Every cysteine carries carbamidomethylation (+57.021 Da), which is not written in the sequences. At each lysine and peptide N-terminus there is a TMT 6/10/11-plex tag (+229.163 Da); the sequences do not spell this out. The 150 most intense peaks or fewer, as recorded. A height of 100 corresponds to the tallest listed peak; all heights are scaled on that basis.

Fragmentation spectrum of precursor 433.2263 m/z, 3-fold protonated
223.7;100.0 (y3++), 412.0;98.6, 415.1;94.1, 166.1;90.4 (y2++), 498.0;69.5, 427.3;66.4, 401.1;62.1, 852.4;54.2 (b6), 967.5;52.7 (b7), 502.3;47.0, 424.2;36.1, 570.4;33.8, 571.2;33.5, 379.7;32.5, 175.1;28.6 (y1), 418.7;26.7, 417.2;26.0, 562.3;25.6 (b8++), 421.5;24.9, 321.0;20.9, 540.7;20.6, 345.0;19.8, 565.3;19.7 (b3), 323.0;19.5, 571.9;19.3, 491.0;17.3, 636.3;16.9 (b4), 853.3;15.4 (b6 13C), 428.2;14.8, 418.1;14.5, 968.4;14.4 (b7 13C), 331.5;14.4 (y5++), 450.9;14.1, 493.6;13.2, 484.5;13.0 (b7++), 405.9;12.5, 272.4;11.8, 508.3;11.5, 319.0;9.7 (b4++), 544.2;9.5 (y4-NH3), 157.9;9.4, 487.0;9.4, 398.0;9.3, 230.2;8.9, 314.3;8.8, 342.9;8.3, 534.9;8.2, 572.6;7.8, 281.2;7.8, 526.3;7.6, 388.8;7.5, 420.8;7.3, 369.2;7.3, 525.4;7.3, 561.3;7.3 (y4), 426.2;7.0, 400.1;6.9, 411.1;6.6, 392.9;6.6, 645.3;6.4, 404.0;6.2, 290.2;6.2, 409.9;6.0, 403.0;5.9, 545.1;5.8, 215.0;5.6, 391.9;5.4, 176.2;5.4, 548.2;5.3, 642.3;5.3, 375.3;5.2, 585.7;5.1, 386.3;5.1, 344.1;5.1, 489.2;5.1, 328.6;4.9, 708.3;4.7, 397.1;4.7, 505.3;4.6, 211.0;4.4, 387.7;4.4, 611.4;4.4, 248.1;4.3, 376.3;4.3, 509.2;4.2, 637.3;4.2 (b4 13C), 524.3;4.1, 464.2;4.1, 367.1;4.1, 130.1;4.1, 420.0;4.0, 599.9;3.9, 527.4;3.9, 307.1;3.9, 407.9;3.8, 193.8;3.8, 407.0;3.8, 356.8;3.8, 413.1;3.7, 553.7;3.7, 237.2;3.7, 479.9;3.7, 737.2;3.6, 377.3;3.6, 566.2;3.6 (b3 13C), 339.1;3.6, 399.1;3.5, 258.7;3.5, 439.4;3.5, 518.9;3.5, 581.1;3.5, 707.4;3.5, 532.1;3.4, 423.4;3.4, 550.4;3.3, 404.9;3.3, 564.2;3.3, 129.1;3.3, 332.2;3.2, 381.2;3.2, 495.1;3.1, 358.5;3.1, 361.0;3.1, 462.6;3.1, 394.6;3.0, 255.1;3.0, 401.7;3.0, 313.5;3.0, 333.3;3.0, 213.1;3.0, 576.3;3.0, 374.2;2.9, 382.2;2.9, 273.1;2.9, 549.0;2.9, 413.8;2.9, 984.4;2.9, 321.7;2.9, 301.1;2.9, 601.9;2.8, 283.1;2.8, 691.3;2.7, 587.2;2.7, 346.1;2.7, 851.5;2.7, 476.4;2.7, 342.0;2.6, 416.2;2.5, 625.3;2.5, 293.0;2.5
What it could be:
* STFATDDRR, probability 99%
Formula: C51[13C]4H89N16[15N]O19
Calculated mass: 1296.6625 Da
Precursor mass error: -4.2 ppm
Share of listed intensity explained: 26%
Bond coverage: 6 of 8
Protein: Enoyl-CoA hydratase, mitochondrial (Echs1, P14604)
Measured neutral mass: 1296.657 Da
Termini: one end was not made by the enzyme
Residues the ladder does not order: S1-F3

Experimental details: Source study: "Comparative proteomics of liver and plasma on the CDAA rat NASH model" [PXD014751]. Source organism: Rattus norvegicus. Liver homogenised, or plasma depleted of six abundant proteins; SDS denaturation, TCEP/iodoacetamide, acetone precipitation, trypsin/LysC digest, TMT labelling, high-pH reversed-phase fractionation into 8 fractions; nanoLC C18 75 cm, Orbitrap Fusion Lumos SPS-MS3. Recorded for this sample: strain: Han Wistar (RjHan:WI); time: 12 weeks on diet; diet: CDAA and CSAA animals mixed in one TMT plex. The digesting enzyme was trypsin. Fragmentation by CID; spectra measured on Orbitrap Fusion Lumos. Fragments were measured at unit resolution, so match them within 0.5 m/z.